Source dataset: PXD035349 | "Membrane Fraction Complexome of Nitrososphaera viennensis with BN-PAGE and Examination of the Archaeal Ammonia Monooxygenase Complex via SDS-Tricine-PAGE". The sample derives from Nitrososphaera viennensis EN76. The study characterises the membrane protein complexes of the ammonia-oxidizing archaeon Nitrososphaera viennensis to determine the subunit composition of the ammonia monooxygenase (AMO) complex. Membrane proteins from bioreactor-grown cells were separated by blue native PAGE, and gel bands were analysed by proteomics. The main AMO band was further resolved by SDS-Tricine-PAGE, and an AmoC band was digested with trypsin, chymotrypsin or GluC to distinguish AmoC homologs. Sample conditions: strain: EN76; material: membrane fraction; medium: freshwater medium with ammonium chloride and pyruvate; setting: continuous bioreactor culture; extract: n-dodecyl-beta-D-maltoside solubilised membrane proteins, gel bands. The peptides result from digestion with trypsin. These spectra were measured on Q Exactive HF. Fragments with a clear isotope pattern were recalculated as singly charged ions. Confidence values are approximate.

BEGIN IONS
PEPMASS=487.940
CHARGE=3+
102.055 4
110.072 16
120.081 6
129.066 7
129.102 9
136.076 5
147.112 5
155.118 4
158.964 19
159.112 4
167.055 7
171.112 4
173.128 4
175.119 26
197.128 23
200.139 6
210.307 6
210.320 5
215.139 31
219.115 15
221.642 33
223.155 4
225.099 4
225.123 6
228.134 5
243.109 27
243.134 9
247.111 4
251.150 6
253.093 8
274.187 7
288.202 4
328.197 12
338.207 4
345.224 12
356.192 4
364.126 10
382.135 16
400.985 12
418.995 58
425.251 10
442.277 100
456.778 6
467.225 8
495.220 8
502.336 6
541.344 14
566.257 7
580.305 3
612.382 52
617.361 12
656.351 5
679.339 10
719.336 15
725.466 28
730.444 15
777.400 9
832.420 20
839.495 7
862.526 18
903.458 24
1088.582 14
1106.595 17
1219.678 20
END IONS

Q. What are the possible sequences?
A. ELIEDHLAVPAVR
Probability correct: 99%
Other possibilities: none in contention

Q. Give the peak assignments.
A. 175.119: y(1); 274.187: y(2); 345.224: y(3); 442.277: y(4); 221.642: y(4)^2; 541.344: y(5); 612.382: y(6); 725.466: y(7); 862.526: y(8); 1106.595: y(10); 1219.678: y(11); 243.134: b(2); 328.197: y(3)-NH3; 425.251: y(4)-NH3; 1088.582: y(10)-H2O; 225.123: b(2)-H2O; 338.207: b(3)-H2O; 719.336: b(6)-H2O; 832.420: b(7)-H2O; 903.458: b(8)-H2O; 102.055: a(1); 215.139: a(2); 171.112: internal AV; 197.128: internal VP; 223.155: internal HL-CO; 225.099: internal DH-CO; 251.150: internal HL; 253.093: internal DH; 364.126: internal EDH-H2O; 382.135: internal EDH; 495.220: internal IEDH; 110.072: imm H

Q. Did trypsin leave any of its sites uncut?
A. Zero missed sites.